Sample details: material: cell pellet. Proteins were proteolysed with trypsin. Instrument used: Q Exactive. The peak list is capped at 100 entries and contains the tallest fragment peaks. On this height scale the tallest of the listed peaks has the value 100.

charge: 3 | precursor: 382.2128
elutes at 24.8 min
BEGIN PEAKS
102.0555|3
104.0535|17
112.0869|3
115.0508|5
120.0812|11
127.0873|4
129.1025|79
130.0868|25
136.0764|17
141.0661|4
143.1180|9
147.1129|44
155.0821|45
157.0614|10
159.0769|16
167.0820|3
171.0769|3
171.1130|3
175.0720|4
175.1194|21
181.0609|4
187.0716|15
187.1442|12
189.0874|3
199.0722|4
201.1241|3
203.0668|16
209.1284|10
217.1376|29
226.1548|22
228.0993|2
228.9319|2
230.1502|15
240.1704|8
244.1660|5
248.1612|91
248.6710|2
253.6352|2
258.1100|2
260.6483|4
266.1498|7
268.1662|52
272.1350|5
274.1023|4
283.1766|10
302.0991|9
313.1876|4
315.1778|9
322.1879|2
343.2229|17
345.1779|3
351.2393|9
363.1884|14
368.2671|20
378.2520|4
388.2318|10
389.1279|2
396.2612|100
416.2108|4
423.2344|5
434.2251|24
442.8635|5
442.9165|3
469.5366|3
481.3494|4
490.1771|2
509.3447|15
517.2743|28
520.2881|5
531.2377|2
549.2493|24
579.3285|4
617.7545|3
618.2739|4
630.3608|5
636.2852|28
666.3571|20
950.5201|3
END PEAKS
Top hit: KPGILSDADTK
Match confidence: 99%
Precursor mass error: +2.6 ppm
Assigned peaks:
* 127.0873 = internal-PG-CO
* 129.1025 = y1-H2O
* 130.0868 = y1-NH3
* 143.1180 = internal-GI-CO
* 147.1129 = y1
* 155.0821 = internal-PG
* 159.0769 = internal-DA-CO
* 171.1130 = internal-GI
* 175.0720 = internal-SD-CO
* 187.0716 = internal-DA
* 201.1241 = internal-LS
* 203.0668 = internal-SD
* 209.1284 = b2-NH3
* 226.1548 = b2
* 230.1502 = y2-H2O
* 248.1612 = y2
* 266.1498 = b3-NH3
* 268.1662 = internal-PGI
* 274.1023 = internal-SDA
* 283.1766 = b3
* 302.0991 = internal-DAD
* 345.1779 = y3-H2O
* 363.1884 = y3
* 368.2671 = a4
* 378.2520 = b4-H2O
* 389.1279 = internal-SDAD
* 396.2612 = b4
* 416.2108 = y4-H2O
* 434.2251 = y4
* 481.3494 = a5
* 509.3447 = b5
* 531.2377 = y5-H2O
* 549.2493 = y5
* 618.2739 = y6-H2O
* 636.2852 = y6